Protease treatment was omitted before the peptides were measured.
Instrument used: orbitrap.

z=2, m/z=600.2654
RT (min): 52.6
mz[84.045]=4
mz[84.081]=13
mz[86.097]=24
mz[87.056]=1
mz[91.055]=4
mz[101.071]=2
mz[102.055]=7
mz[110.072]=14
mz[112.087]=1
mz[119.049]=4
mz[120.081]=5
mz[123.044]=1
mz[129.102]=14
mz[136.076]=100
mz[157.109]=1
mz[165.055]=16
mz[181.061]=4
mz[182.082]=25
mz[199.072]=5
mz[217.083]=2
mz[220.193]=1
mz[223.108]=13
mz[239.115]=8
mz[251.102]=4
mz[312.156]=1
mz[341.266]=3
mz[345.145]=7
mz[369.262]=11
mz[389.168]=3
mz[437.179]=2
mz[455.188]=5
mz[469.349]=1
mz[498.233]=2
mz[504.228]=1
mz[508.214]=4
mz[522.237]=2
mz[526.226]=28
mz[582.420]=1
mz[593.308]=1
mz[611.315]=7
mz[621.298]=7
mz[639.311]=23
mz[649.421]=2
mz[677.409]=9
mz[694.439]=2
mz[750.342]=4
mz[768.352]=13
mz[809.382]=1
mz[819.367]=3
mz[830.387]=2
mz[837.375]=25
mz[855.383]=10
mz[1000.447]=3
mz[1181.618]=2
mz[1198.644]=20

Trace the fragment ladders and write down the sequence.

The precursor is at m/z 600.2654, its charge is 2+, and its neutral mass is 1198.516 Da.

The b ions, taken from the N-terminus, build up from a proton (1.007):
b2 239.115: +238.108 = perhaps H + T (order unknown)
b4 455.188: +216.073 = perhaps D + T, or E + S (order unknown)
b5 526.226: +71.038 = A
b6 639.311: +113.085 = L/I
b7 768.352: +129.041 = E
b8 855.383: +87.031 = S
From the end of the b ladder to the whole peptide (MH+, less water): 326.13 = maybe Y + Y

Sequence with mass gaps: [gap 238.108][gap 216.073]ALES[gap 326.13]. L stands for leucine or isoleucine, which have the same mass.

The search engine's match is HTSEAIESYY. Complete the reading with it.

Gap 238.108 -> HT (238.107)
Gap 216.073 -> SE (216.075)
Gap 326.13 -> YY (326.127)
Peptide mass: 1198.514 Da (calculated).

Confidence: confident, 99%
Annotation:
imm. E-H2O 84.05
imm. L/I 86.10
imm. E 102.06
imm. H 110.07
imm. Y 136.08
y1 182.08
int SE-H2O 199.07
int SE 217.08
int SY-CO 223.11
b2 239.12
int SY 251.10
y2 345.15
int TSEA 389.17
b4-H2O 437.18
b4 455.19
a5 498.23
b5-H2O 508.21
b5 526.23
a6 611.32
b6-H2O 621.30
b6 639.31
b7-H2O 750.34
b7 768.35
b8-H2O 837.38
b8 855.38
b9-H2O 1000.45